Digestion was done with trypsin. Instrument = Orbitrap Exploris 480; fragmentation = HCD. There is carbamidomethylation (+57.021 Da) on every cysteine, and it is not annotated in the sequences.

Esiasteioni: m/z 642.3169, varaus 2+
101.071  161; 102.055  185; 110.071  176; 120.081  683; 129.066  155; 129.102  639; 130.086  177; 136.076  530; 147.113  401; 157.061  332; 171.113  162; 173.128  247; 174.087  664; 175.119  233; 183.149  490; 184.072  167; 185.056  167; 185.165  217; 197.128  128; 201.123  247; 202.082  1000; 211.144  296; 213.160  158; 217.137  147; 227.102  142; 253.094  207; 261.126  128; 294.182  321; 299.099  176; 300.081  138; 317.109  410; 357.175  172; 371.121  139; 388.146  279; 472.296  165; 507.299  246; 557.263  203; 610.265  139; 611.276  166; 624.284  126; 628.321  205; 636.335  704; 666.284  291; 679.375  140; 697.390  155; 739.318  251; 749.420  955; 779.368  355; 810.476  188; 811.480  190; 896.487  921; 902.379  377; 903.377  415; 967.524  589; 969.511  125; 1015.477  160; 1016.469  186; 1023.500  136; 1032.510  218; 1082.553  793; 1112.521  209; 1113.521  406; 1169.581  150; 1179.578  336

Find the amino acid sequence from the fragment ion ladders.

The uncharged mass of the precursor at m/z 642.3169 (2+) is 1282.619 Da.

In the y series, reading runs from the C-terminus and begins at water plus a proton (19.018):
y1 147.113: +128.095 = K
y2 294.182: +147.069 = F
y? 636.335: +342.153 = a gap, left open
y? 749.420: +113.085 = L/I
y? 896.487: +147.067 = F
y? 967.524: +71.037 = A
y? 1082.553: +115.029 = D
y? 1169.581: +87.028 = S
The last y ion falls 114.05 short of MH+, which corresponds to N

In the b series, reading runs from the N-terminus and begins at a proton (1.007):
b2 202.082: +201.075 = possibly N + S
b3 317.109: +115.027 = D
b4 388.146: +71.037 = A

Sequence with mass gaps: NSDAFL[342.153]FK. Leu and Ile weigh the same, so both are written L.

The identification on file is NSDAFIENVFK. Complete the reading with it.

ENV weighs 342.154, for the gap of 342.153.
The whole peptide comes to 1282.619 Da, against 1282.619 measured.

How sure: 99%
Interpreted peaks: {"147.113": "y1+", "294.182": "y2+", "636.335": "y5+", "749.420": "y6+", "896.487": "y7+", "967.524": "y8+", "1082.553": "y9+", "1169.581": "y10+", "202.082": "b2+", "317.109": "b3+", "388.146": "b4+", "129.102": "y1-H2O+", "130.086": "y1-NH3+", "184.072": "b2-H2O+", "185.056": "b2-NH3+", "299.099": "b3-H2O+", "300.081": "b3-NH3+", "371.121": "b4-NH3+", "174.087": "a2+", "357.175": "IEN internal", "102.055": "imm E", "120.081": "imm F"}